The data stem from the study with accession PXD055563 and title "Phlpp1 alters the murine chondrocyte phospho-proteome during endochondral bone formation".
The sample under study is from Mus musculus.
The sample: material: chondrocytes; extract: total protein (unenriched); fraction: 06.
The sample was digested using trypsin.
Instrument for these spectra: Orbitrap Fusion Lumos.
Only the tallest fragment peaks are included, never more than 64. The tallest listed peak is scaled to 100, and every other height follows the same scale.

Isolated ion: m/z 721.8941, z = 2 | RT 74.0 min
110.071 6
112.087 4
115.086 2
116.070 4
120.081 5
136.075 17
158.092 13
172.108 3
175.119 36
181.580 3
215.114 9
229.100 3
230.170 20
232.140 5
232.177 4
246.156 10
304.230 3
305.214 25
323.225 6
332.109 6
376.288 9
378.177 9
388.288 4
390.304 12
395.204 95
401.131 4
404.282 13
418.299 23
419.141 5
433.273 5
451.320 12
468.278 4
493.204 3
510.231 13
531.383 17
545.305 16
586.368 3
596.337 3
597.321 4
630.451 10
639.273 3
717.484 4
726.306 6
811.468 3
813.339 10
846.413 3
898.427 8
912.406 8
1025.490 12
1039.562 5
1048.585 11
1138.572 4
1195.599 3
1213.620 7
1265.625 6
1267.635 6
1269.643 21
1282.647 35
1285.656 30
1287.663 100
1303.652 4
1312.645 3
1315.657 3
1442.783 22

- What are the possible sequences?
  [+304.2071]-LLVSSEDYGR, probability 0.99

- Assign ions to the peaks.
  immonium R-NH3 112.087, immonium Y 136.075, y_1-NH3 158.092, y_1 175.119, y_2-NH3 215.114, y_2 232.140, intact tag 305.214, int SED 332.109, y_3-NH3 378.177, a_1 390.304, y_3 395.204, b_1 418.299, int SSED 419.141, y_4-NH3 493.204, y_4 510.231, b_2 531.383, b_3 630.451, y_5 639.273, b_4 717.484, y_6 726.306, y_7 813.339, y_8 912.406, y_9 1025.490, b_7 1048.585, prec 1442.783